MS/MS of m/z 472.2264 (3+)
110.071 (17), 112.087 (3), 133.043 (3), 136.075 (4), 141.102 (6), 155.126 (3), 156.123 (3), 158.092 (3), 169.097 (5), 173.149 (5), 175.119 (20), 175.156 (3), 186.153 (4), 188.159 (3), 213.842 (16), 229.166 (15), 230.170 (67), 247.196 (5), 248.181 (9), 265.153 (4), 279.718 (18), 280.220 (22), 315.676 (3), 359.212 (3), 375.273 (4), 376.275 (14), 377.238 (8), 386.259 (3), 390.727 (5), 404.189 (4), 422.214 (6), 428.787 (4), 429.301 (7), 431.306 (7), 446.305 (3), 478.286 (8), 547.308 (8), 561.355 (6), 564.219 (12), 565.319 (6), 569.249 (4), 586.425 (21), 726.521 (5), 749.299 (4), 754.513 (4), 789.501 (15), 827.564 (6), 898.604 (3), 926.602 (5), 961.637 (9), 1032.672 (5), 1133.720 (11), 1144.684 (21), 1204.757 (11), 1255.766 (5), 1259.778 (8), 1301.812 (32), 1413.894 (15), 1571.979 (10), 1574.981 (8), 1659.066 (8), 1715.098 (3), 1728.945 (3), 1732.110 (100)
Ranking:
1) [+229.1629]-FTSTGQC[+57.0215]NDR | 90%
Modifications: a TMT 6/10/11-plex tag on the N-terminus and carbamidomethylation on C7; Calculated monoisotopic mass: 1413.6510 Da; Precursor error: +4.5 ppm; Cleavages seen: 7 of 9; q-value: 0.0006; Taxon: Homo sapiens
Peak annotations: 112.087 R-NH3 immonium, 133.043 C(cam) immonium, 158.092 y(1)-NH3, 175.119 y(1), 230.170 intact tag, 377.238 b(1), 404.189 y(3), 478.286 b(2), 547.308 b(3)-H2O, 564.219 y(4), 565.319 b(3), 749.299 y(6)

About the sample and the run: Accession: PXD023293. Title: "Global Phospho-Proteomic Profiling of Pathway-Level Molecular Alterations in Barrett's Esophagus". The sample derives from Homo sapiens. Sample conditions: material: esophageal biopsy; multiplexed: Barrett's esophagus, paired adjacent normal and non-Barrett's control biopsies. Cleavage enzyme: trypsin. The experiment used Q Exactive HF-X as its mass spectrometer. Multiply charged fragments may be listed at their singly charged m/z, since the data were charge-deconvoluted.